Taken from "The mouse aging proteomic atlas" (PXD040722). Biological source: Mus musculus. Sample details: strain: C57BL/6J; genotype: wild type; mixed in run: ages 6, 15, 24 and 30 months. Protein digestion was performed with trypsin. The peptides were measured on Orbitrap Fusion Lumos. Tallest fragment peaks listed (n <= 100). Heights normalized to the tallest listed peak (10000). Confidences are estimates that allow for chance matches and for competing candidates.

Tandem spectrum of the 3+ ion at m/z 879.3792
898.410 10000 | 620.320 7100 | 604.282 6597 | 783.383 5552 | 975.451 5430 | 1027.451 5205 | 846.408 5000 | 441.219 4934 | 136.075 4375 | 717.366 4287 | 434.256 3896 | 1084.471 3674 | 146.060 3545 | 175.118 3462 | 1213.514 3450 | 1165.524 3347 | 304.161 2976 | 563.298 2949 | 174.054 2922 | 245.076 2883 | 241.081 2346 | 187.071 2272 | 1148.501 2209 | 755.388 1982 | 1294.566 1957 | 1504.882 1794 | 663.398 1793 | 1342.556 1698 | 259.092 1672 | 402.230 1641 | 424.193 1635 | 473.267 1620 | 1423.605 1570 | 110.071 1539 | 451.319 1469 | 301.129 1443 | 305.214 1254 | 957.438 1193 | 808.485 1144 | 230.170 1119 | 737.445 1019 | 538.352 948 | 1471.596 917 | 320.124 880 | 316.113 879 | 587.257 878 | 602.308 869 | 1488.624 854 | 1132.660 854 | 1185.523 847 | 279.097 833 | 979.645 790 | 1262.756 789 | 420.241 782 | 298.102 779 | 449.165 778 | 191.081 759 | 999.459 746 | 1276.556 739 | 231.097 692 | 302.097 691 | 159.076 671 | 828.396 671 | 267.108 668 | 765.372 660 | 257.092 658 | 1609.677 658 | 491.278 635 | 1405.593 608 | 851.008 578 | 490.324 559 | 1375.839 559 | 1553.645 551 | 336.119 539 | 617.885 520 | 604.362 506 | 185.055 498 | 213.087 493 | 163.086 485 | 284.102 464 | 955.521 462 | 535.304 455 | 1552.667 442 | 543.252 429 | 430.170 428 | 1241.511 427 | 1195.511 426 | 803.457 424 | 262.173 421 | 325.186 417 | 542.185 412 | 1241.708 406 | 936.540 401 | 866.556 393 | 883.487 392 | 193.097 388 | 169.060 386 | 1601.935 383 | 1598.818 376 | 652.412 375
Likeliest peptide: (tmtpro)-EEGYDEGEEEW(kyn)EEIYHER
How sure: good, 90%
Chemical formula: C107[13C]7H159N25[15N]2O45
Precursor error: -0.0 ppm
Matched intensity: 77%
Bonds covered: 17 of 17
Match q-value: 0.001
Measured neutral mass: 2635.116 Da
Explained peaks: 110.071 immonium H | 136.075 immonium Y | 159.076 int. EG-CO | 169.060 int. EG-H2O | 175.118 y1 | 187.071 int. EG | 231.097 int. EE-CO | 241.081 int. EE-H2O | 245.076 int. DE | 259.092 int. EE | 267.108 int. HE | 279.097 int. YD | 298.102 int. EGE-H2O | 301.129 int. YH | 302.097 int. DEG | 304.161 y2 | 305.214 tag ion | 316.113 int. EGE | 320.124 int. EW(kyn) | 336.119 int. GYD | 424.193 y3-NH3 | 430.170 int. YHE | 434.256 b1 | 441.219 y3 | 449.165 int. EEW(kyn) | 535.304 a2 | 543.252 int. EIYH | 563.298 b2 | 587.257 y4-NH3 | 602.308 b3-H2O | 604.282 y4 | 620.320 b3 | 717.366 y5 | 755.388 a4 | 765.372 b4-H2O | 783.383 b4 | 828.396 y6-H2O | 846.408 y6 | 898.410 b5 | 957.438 y7-H2O | 975.451 y7 | 999.459 a6 | 1027.451 b6 | 1084.471 b7 | 1148.501 y8-NH3 | 1165.524 y8 | 1185.523 a8 | 1195.511 b8-H2O | 1213.514 b8 | 1276.556 y9-H2O | 1294.566 y9 | 1342.556 b9 | 1405.593 y10-H2O | 1423.605 y10 | 1471.596 b10 | 1609.677 y12